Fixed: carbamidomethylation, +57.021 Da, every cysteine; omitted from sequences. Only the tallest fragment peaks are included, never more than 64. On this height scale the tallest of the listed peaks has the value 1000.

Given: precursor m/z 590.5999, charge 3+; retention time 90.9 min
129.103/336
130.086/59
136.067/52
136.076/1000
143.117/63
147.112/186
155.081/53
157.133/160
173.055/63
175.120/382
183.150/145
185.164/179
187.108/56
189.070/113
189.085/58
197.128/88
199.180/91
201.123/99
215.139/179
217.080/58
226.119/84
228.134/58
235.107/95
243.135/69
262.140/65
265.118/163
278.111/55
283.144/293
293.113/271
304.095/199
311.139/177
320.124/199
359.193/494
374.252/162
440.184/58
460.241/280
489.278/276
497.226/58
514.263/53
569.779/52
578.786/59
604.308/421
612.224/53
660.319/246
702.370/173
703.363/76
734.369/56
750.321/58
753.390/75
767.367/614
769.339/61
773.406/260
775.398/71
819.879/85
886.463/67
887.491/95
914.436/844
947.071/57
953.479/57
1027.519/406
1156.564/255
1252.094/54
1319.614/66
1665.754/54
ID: MGDFYELFYDDAKR, 0.99
Chemical formula: C81H112N18O25S | Mass error: +0.7 ppm | Share of listed intensity explained: 62% | Protein match: DNA mismatch repair protein MutS (mutS, Q9S6P8) | Protein positions: 33-46 | Species: Escherichia coli | Precursor neutral mass: 1768.778 Da | Residues the ladder does not order: A12-K13
Assigned peaks:
136.08: immonium Y
173.06: int(GD)
175.12: y1+
189.07: b2+
215.14: int(EL-CO)
243.14: int(EL)
265.12: int(YE-CO)
283.14: int(FY-CO)
293.11: int(YE)
304.10: b3+
311.14: int(FY)
320.12: int(GDF)
374.25: y3+
440.18: int(FYE)
489.28: y4+
514.26: y8++
569.78: y9-H2O++
578.79: y9++
604.31: y5+
660.32: y10++
767.37: y6+
819.88: y13++
914.44: y7+
1027.52: y8+
1156.56: y9+
1319.61: y10+

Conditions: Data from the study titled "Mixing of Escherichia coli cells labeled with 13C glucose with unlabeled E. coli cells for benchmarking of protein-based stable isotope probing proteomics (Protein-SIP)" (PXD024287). The sample was sourced from Escherichia coli. Recorded for this sample: strain: K-12; material: cell pellet; medium: M9 minimal medium with glucose. Protein cleavage by trypsin. Instrument used: Q Exactive Plus. Fragmentation used: HCD.